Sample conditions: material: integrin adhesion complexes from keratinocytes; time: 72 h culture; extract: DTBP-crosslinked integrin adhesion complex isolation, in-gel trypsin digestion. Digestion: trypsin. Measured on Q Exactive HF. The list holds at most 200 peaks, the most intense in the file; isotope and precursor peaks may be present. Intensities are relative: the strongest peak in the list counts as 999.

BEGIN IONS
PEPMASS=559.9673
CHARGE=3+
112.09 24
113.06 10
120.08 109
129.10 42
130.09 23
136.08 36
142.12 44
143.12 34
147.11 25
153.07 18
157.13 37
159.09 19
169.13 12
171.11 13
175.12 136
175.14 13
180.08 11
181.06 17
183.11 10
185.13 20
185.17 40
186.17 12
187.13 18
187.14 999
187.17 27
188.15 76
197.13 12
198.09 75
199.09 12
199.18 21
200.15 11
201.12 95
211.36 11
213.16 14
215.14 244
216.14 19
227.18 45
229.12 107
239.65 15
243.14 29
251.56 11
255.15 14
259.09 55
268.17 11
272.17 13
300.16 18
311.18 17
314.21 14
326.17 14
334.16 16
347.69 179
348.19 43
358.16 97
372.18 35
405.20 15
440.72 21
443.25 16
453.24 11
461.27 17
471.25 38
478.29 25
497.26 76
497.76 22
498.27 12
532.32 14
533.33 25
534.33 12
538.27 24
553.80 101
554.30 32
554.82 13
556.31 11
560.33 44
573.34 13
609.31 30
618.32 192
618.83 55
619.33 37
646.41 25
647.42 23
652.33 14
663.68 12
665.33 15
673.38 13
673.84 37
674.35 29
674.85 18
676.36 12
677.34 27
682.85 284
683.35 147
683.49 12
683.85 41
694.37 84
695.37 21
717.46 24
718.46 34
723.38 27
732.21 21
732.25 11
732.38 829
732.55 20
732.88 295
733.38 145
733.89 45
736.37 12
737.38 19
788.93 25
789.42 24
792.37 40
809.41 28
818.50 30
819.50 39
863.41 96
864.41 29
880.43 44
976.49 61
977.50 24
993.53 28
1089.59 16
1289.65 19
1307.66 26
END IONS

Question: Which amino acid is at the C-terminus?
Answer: R, arginine.

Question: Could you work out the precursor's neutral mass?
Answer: Result 1676.880 Da; calc: (m/z − 1.00728) × 3.

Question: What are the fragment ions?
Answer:
- 112.09: immonium R-NH3
- 120.08: immonium F
- 157.13: int LA-CO
- 175.12: y1
- 185.13: int LA
- 185.17: int IV-CO
- 186.17: int IV-CO isotope
- 187.14: a2
- 188.15: a2 isotope
- 197.13: b2-H2O
- 199.18: int LL-CO
- 201.12: int VE-CO
- 213.16: int IV
- 215.14: b2
- 216.14: b2 isotope
- 227.18: int LL
- 229.12: int VE
- 239.65: y3 2+
- 243.14: int EL
- 259.09: int EE
- 314.21: b3
- 347.69: y5 2+
- 348.19: y5 2+ isotope
- 358.16: int VEE
- 372.18: int EEL
- 405.20: y6 2+
- 440.72: y7 2+
- 443.25: b4
- 461.27: y3-NH3
- 471.25: int IVEE
- 478.29: y3
- 497.26: y8 2+
- 497.76: y8 2+ isotope
- 498.27: y8 2+ 2nd isotope
- 553.80: y9 2+
- 554.30: y9 2+ isotope
- 618.32: y10 2+
- 618.83: y10 2+ isotope
- 619.33: y10 2+ 2nd isotope
- 673.84: y11-H2O 2+
- 674.35: y11-H2O 2+ isotope
- 674.85: y11-H2O 2+ 2nd isotope
- 676.36: y5-H2O
- 677.34: y5-NH3
- 682.85: y11 2+
- 683.35: y11 2+ isotope
- 683.85: y11 2+ 2nd isotope
- 694.37: y5
- 695.37: y5 isotope
- 723.38: y12-H2O 2+
- 732.38: y12 2+
- 732.88: y12 2+ isotope
- 733.38: y12 2+ 2nd isotope
- 733.89: y12 2+ 3rd isotope
- 788.93: y13 2+
- 792.37: y6-NH3
- 809.41: y6
- 863.41: y7-NH3
- 864.41: y7-NH3 isotope
- 880.43: y7
- 976.49: y8-NH3
- 993.53: y8
- 1089.59: y9-NH3

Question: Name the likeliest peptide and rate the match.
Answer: TIVEELLADSEFRR (99%)

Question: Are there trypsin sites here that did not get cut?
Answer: The enzyme failed to cut after R13, giving a count of 1.